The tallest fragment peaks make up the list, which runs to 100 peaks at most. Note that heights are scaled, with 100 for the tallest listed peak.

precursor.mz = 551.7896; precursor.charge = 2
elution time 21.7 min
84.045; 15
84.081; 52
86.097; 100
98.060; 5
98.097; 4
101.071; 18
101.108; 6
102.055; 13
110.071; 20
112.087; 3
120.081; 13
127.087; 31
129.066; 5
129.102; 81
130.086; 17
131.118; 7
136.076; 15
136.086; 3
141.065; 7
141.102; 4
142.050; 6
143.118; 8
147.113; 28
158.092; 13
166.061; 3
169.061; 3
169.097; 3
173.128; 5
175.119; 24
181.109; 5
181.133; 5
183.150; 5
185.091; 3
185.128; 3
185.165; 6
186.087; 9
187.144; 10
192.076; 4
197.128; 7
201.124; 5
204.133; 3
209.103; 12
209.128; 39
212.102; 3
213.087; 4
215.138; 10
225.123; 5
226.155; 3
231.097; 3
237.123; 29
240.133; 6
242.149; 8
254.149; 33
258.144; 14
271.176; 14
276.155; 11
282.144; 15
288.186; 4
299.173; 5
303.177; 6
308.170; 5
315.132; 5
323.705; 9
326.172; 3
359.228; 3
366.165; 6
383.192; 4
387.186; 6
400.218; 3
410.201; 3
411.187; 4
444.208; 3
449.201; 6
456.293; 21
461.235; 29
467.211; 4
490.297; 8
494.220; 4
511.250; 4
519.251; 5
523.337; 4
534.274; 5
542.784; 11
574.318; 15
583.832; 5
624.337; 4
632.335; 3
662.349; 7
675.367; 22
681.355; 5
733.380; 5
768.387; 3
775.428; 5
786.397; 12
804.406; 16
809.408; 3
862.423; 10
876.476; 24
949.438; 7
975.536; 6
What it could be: {"(cam)-QLETLGQEK": "80%"}
Peak identities:
84.05,immonium E-H2O
84.08,immonium K-NH3
86.10,immonium L/I
101.07,immonium Q
101.11,immonium K
102.06,immonium E
129.10,y_1-H2O
130.09,y_1-NH3
147.11,y_1
158.09,a_1
186.09,b_1
258.14,y_2-H2O
271.18,a_2
276.16,y_2
282.14,b_2-NH3
299.17,b_2
315.13,int(GQE)
387.19,y_3-NH3
400.22,a_3
410.20,b_3-H2O
411.19,b_3-NH3
444.21,y_4-NH3
461.24,y_4
511.25,b_4-H2O
542.78,precursor-H2O^2
574.32,y_5
624.34,b_5-H2O
675.37,y_6
681.36,b_6-H2O
786.40,y_7-H2O
804.41,y_7
809.41,b_7-H2O

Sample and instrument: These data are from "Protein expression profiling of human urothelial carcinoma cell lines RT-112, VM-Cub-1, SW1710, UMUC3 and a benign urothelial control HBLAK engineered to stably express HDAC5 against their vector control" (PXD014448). Species: Homo sapiens. The study examines how stable lentiviral overexpression of HDAC5 changes the proteome of four urothelial carcinoma cell lines (RT112, VM-Cub-1, SW1710, UM-UC-3), each compared with its vector-only control. A benign immortalized urothelial cell line (HBLAK) with vector only was included as a non-cancerous reference. Sample details: strain: RT-112; material: cultured cells; genotype: HDAC5 overexpression (lentiviral); health: urothelial carcinoma; medium: DMEM GlutaMAX with 10% fetal calf serum. The proteins were cleaved with trypsin. MS instrument: Q Exactive | fragmentation: HCD.